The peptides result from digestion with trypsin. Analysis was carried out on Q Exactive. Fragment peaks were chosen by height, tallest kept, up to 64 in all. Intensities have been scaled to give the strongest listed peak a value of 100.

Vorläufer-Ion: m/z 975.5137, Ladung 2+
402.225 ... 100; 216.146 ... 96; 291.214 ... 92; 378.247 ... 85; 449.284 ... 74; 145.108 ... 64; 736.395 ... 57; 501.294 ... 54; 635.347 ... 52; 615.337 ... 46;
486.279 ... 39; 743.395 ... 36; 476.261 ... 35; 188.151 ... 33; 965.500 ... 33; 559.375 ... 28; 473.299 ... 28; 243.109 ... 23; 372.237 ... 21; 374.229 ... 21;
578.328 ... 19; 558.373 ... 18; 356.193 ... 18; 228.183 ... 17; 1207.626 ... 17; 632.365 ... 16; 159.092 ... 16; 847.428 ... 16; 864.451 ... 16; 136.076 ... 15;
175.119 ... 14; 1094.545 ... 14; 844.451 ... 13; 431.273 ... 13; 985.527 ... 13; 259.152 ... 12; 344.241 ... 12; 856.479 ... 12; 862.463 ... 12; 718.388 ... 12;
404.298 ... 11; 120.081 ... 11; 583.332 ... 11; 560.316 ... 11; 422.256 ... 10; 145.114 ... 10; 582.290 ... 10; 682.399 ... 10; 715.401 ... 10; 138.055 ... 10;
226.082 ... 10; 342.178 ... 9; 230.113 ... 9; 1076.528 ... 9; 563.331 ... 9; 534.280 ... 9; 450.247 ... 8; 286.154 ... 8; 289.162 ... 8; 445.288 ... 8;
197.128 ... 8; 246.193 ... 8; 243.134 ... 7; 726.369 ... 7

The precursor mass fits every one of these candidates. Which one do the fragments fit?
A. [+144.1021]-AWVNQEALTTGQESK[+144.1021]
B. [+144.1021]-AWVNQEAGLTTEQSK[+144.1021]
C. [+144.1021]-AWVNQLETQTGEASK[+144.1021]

Pick C, [+144.1021]-AWVNQLETQTGEASK[+144.1021]. Looking at matched b and y ions, we get 9 for A, 10 for B and 17 for C.

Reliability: 99%
Ions assigned: whole tag = 145.108, immonium W = 159.092, a1 = 188.151, b1 = 216.146, int(TQ) = 230.113, int(NQ) = 243.109, int(LE) = 243.134, int(WV) = 286.154, y1 = 291.214, int(VNQ) = 342.178, int(NQL) = 356.193, a2 = 374.229, y2 = 378.247, b2 = 402.225, y3-H2O = 431.273, y3 = 449.284, a3 = 473.299, b3 = 501.294, y4-H2O = 560.316, y4 = 578.328, b4 = 615.337, y5 = 635.347, a5 = 715.401, y6-H2O = 718.388, b5-NH3 = 726.369, y6 = 736.395, b5 = 743.395, y7-NH3 = 847.428, b6 = 856.479, y7 = 864.451, y8 = 965.500, b7 = 985.527, y9-H2O = 1076.528, y9 = 1094.545, y10 = 1207.626